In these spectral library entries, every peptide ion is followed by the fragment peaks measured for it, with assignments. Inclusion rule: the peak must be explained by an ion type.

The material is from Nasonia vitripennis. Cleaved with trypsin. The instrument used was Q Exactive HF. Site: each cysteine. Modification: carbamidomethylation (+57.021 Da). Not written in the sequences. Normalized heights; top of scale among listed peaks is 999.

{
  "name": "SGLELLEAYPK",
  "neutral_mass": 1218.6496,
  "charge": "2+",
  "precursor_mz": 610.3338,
  "productMz": [86.097, 102.055, 129.102, 130.087, 136.076, 143.118, 145.061, 147.113, 171.112, 199.181, 215.139, 226.155, 227.175, 240.134, 243.134, 244.165, 258.144, 314.170, 356.217, 369.178, 387.186, 407.230, 427.257, 477.235, 478.268, 500.269, 607.310, 720.393, 833.476, 944.498, 962.520],
  "height": [999, 57, 220, 53, 236, 72, 39, 130, 57, 50, 129, 54, 40, 38, 168, 433, 168, 50, 41, 45, 105, 121, 43, 31, 73, 39, 129, 201, 201, 37, 182],
  "ann": ["imm. L/I", "imm. E", "y(1)-H2O", "y(1)-NH3", "imm. Y", "internal-GL-CO", "b(2)", "y(1)", "internal-GL", "internal-LL-CO", "internal-LE-CO", "y(2)-H2O", "internal-LL", "b(3)-H2O", "internal-LE", "y(2)", "b(3)", "internal-LEA", "internal-LEL", "b(4)-H2O", "b(4)", "y(3)", "internal-LLEA", "internal-LEAY", "y(4)", "b(5)", "y(5)", "y(6)", "y(7)", "y(8)-H2O", "y(8)"]
}
Estimated confidence: 0.99

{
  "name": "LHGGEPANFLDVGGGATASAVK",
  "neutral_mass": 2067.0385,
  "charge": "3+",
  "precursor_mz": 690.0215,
  "productMz": [143.118, 147.112, 171.112, 251.150, 283.140, 298.139, 317.218, 376.184, 388.687, 404.250, 462.223, 475.288, 494.236, 567.765, 576.332, 647.376, 658.321, 662.326, 704.393, 761.415, 776.368, 818.435, 917.505, 923.436, 1032.531, 1036.528, 1145.610, 1151.546],
  "height": [151, 74, 107, 112, 66, 61, 75, 107, 133, 116, 190, 78, 280, 60, 90, 60, 112, 199, 126, 341, 699, 999, 208, 363, 424, 61, 83, 285],
  "ann": ["internal-AV-CO", "y(1)", "internal-AV", "b(2)", "internal-PAN", "internal-EPA", "y(3)", "internal-FLD", "b(8) 2+", "y(4)", "b(9) 2+", "y(5)", "b(5)", "b(11)-NH3 2+", "y(6)", "y(7)", "internal-PANFLD", "b(7)", "y(8)", "y(9)", "b(8)", "y(10)", "y(11)", "b(9)", "y(12)", "b(10)", "y(13)", "b(11)"]
}
Estimated confidence: 0.99

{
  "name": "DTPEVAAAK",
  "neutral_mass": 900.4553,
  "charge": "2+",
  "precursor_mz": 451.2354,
  "productMz": [70.066, 72.081, 74.061, 84.045, 84.081, 102.055, 129.102, 130.086, 147.113, 189.087, 199.107, 200.139, 201.123, 217.082, 218.149, 227.102, 242.150, 289.187, 326.170, 334.191, 343.197, 360.224, 397.208, 442.232, 459.292, 468.245, 539.285, 588.337, 685.387],
  "height": [265, 135, 73, 70, 276, 97, 562, 131, 284, 442, 104, 99, 60, 176, 67, 150, 66, 72, 73, 22, 999, 129, 46, 210, 227, 60, 45, 145, 273],
  "ann": ["imm. P", "imm. V", "imm. T", "imm. E-H2O", "imm. K-NH3", "imm. E", "y(1)-H2O", "y(1)-NH3", "y(1)", "a(2)", "internal-TP", "y(2)-H2O", "y(2)-NH3", "b(2)", "y(2)", "internal-PE", "internal-VAA", "y(3)", "internal-PEV", "y(7)-H2O 2+", "y(7) 2+", "y(4)", "internal-PEVA", "prec-H2O 2+", "y(5)", "internal-PEVAA", "internal-PEVAAA", "y(6)", "y(7)"]
}
Estimated confidence: 0.99